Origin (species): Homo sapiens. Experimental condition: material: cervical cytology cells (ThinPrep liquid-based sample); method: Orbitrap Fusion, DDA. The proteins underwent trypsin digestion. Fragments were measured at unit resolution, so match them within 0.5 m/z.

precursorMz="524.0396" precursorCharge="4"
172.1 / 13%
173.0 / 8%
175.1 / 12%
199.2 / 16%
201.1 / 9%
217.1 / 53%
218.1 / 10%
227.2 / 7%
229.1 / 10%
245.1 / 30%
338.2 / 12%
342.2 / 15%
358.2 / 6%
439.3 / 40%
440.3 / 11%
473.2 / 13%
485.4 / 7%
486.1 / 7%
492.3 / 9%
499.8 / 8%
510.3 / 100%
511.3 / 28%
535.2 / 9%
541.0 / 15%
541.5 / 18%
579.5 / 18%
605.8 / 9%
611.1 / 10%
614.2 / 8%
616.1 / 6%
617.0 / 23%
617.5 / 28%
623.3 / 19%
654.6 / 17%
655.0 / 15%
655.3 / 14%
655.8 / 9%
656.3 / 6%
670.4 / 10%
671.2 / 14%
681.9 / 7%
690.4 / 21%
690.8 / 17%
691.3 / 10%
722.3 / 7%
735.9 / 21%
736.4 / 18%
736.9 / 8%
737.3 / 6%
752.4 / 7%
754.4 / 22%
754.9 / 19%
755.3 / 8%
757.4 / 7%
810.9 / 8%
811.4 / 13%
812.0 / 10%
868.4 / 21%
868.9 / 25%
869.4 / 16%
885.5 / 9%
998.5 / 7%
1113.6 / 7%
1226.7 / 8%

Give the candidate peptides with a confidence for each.
MLLDIKTRLEQEIATYR
Match probability: 99%

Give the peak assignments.
* 175.1 = y1
* 217.1 = a2
* 227.2 = b2-H2O
* 245.1 = b2
* 338.2 = y2
* 358.2 = b3
* 439.3 = y3
* 440.3 = y3 isotope
* 473.2 = b4
* 486.1 = b8^2+
* 492.3 = y4-H2O
* 510.3 = y4
* 511.3 = y4 isotope
* 579.5 = y14^3+
* 623.3 = y5
* 655.0 = y16^3+
* 671.2 = b11^2+
* 690.4 = y11^2+
* 735.9 = b12^2+
* 752.4 = y6
* 754.4 = y12^2+
* 811.4 = y13^2+
* 868.9 = y14^2+